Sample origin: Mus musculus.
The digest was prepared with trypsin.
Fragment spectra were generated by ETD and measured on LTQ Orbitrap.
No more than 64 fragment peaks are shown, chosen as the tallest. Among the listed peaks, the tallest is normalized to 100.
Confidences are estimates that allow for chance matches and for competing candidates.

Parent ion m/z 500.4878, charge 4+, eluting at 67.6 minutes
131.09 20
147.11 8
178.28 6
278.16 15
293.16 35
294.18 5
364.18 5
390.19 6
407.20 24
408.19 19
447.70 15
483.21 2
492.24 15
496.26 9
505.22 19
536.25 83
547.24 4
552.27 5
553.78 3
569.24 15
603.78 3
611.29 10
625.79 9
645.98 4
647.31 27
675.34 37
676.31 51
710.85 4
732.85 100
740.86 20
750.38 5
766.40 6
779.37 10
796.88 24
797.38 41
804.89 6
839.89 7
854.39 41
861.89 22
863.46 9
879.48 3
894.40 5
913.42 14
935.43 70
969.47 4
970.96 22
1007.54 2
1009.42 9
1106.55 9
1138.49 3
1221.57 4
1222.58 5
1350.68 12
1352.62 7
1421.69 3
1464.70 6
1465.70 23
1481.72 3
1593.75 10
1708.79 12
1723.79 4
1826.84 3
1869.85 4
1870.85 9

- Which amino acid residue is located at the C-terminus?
  That is lysine (K).

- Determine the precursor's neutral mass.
  Taking the proton mass 1.00728 off the m/z and then multiplying by 4 gives 1997.922 Da.

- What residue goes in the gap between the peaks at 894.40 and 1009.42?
  The interval measures 115.02 and matches aspartate (D), residue mass 115.03.

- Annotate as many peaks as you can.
  y1 +K at 147.11; y2 +F at 294.18; y4 +EE at 552.27; y6 +TL at 766.40; y7 +I at 879.48; y8 +Q at 1007.54; y14 at 1723.79; z1 +K at 131.09; z2 +F at 278.16; z3 +E at 407.20; z6 +TLE at 750.38; z7 +I at 863.46; z8++ +Q at 496.26; z9 +D at 1106.55; z9++ at 553.78; z10 +D at 1221.57; z10++ at 611.29; z11++ +K at 675.34; z13++ +QD at 796.88; z14++ +D at 854.39; c2 +KM[+15.9949] at 293.16; c3 +D at 408.19; c4 +Q at 536.25; c6 +DK at 779.37; c6++ at 390.19; c7 +D at 894.40; c7++ at 447.70; c8 +D at 1009.42; c8++ at 505.22; c9++ +Q at 569.24; c10++ +I at 625.79; c11++ +T at 676.31; c12 +L at 1464.70; c12++ at 732.85; c13 +E at 1593.75; c13++ at 797.38; c14++ +E at 861.89; c15 +F at 1869.85; c15++ at 935.43; z10+H at 1222.58; z11+H at 1350.68; z12+H at 1465.70; z14+H at 1708.79

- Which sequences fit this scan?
  1) KM[+15.9949]DQDKDDQITLEEFK (99%)

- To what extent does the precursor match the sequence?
  theoretical_mz=500.4886; error=-1.5 ppm.

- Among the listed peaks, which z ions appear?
  z1, z2, z3, z6, z7, z8, z9, z10, z11, z13 and z14.